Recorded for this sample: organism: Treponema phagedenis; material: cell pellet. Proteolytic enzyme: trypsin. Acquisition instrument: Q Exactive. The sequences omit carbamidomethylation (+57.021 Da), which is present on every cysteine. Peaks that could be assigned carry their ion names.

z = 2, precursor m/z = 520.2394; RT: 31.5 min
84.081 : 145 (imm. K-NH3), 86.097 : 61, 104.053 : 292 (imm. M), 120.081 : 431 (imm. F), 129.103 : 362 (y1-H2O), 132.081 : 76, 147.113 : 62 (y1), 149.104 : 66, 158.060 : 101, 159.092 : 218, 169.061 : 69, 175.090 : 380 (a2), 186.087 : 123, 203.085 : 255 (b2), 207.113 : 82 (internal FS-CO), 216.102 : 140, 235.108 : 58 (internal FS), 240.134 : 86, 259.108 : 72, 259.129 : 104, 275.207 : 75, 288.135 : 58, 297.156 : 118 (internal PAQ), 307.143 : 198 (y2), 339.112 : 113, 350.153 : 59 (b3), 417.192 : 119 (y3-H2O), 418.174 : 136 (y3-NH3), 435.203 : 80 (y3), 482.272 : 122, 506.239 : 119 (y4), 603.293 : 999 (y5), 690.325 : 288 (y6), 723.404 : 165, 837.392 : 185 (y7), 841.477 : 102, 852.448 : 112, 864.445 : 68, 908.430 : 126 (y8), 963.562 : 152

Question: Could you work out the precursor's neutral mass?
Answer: 1038.464 Da, from (m/z − 1.00728) × 2.

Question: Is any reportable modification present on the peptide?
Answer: Negative.

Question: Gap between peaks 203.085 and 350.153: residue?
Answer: The gap comes to 147.068. The residue that fits is phenylalanine (F), residue mass 147.068.

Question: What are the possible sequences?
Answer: MAFSPAQCK
Estimated confidence: 0.99

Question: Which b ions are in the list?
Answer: b2 and b3.

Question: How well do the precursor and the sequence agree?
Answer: We calculate m/z 520.2386, so the error is +1.5 ppm.

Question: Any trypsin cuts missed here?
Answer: Missed cleavages: none.

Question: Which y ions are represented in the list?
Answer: y1, y2, y3, y4, y5, y6, y7 and y8.